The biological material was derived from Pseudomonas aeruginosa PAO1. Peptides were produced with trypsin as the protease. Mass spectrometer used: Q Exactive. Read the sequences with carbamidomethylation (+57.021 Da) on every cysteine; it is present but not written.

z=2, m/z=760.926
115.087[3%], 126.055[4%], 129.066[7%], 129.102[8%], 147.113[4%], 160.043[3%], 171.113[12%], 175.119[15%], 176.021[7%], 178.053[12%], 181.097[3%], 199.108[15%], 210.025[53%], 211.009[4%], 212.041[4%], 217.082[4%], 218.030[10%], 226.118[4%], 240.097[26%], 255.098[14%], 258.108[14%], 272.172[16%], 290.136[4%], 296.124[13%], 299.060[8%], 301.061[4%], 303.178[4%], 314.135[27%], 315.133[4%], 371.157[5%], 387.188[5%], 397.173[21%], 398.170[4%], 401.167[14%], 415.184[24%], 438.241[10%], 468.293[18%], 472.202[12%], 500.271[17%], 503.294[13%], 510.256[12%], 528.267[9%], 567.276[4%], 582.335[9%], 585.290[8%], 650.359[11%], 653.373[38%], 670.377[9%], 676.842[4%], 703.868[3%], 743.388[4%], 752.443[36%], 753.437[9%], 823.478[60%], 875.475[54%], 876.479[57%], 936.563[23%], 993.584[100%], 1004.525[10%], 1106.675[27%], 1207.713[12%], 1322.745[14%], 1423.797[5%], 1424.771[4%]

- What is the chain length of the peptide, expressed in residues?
  Peptide length = 15 residues.

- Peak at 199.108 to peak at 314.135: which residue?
  The gap is 115.027, which matches aspartate (D), residue mass 115.027.

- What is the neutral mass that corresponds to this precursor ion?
  In daltons, 1519.837, from (m/z − 1.00728) × 2.

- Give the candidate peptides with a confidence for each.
  PTDTLGLAVANPVPR
Posterior probability: 99%

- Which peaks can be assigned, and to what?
  993.58  y10
823.48  y8
653.37  y6
752.44  y7
314.14  b3
1106.68  y11
415.18  b4
936.56  y9
397.17  b4-18
468.29  y4
500.27  a5
272.17  y2
175.12  y1
199.11  b2
1322.75  y13
296.12  b3-18
171.11  a2
510.26  b5-18
1207.71  y12
582.34  y5
528.27  b5
585.29  b6
1423.80  y14
387.19  a4
567.28  b6-18
217.08  internal TD
181.10  b2-18

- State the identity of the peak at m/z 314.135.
  m/z 314.135 is assigned as b3, that is, the first 3 residues (PTD), charge 1+.

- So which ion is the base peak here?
  The annotation at m/z 993.584 is y10, which stands for the last 10 residues (GLAVANPVPR), charge 1+.